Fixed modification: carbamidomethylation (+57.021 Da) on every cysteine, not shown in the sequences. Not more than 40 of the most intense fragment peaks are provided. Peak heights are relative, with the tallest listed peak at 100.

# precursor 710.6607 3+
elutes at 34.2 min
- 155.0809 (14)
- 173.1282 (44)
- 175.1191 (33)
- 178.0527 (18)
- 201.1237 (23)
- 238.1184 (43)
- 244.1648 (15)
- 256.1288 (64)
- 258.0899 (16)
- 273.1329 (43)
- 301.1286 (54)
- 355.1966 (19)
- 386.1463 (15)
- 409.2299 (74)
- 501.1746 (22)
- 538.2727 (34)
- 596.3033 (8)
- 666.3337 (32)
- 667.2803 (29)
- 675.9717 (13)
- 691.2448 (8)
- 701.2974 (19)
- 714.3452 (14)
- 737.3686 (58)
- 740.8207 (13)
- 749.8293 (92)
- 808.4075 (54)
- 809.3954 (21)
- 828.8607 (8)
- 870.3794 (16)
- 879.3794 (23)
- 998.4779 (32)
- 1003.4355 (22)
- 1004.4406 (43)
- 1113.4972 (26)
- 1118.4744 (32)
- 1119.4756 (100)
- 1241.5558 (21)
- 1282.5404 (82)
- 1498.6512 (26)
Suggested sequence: ATTVTGTPCQDW[Trp->Kynurenin]AAQEPHR
ID confidence: 90%
Monoisotopic mass: 2128.9596 Da; Mass error: +0.3 ppm; Explained intensity: 60%
Labelled peaks: 175.1191: y1; 409.2299: y3; 538.2727: y4; 666.3337: y5; 737.3686: y6; 808.4075: y7; 998.4779: y8; 1113.4972: y9; 1241.5558: y10; 701.2974: y11++; 1498.6512: y12; 749.8293: y12++; 828.8607: y14++; 879.3794: y15++; 740.8207: y12-H2O++; 870.3794: y15-H2O++; 155.0809: b2-H2O; 256.1288: b3-H2O; 355.1966: b4-H2O; 173.1282: int. TV-CO; 201.1237: int. TV; 258.0899: int. PC; 386.1463: int. PCQ; 501.1746: int. PCQD; 691.2448: int. PCQDW[Trp->Kynurenin]

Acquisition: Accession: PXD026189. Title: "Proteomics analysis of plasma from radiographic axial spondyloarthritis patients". The sample analysed here came from Homo sapiens. Sample details: material: depleted plasma; time: baseline; treatment: none (pre-treatment); clinical group: axial spondyloarthritis, responder. The digesting enzyme was trypsin. The peptides were measured on Q Exactive HF.